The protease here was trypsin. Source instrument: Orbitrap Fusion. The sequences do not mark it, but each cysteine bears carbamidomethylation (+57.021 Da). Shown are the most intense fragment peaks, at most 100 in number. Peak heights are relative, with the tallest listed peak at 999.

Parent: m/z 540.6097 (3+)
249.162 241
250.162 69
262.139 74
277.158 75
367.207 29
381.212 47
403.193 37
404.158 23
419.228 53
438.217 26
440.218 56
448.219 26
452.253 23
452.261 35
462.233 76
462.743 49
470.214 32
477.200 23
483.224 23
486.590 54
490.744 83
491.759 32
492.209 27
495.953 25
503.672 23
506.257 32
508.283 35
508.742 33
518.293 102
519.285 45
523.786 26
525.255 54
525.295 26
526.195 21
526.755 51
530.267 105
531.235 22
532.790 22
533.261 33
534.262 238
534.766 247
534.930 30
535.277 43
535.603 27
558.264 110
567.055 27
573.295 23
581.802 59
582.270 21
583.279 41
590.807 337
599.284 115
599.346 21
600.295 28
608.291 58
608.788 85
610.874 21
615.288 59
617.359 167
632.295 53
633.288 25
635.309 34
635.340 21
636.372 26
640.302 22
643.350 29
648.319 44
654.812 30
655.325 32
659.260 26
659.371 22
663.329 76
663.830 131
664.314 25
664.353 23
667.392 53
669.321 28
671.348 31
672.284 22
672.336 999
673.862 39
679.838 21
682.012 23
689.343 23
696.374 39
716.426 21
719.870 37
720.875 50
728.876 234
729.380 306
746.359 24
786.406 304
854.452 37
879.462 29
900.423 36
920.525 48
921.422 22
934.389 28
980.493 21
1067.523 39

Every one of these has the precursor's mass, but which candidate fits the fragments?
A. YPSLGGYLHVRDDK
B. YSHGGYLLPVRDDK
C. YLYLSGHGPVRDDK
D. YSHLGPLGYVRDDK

The answer is C.

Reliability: 99%
Assignments: 262.139 -> y2 | 533.261 -> y4 | 729.380 -> y6 | 786.406 -> y7 | 462.233 -> y8(2+) | 980.493 -> y9 | 490.744 -> y9(2+) | 1067.523 -> y10 | 534.262 -> y10(2+) | 590.807 -> y11(2+) | 672.336 -> y12(2+) | 728.876 -> y13(2+) | 277.158 -> b2 | 440.218 -> b3 | 679.838 -> b12(2+) | 525.255 -> y10-18(2+) | 581.802 -> y11-18(2+) | 663.329 -> y12-18(2+) | 663.830 -> y12-17(2+) | 719.870 -> y13-18(2+) | 535.277 -> b10-18(2+) | 249.162 -> a2 | 534.930 -> precursor-17(3+) | 583.279 -> internal-PVRDD | 534.766 -> y10(2+) iso1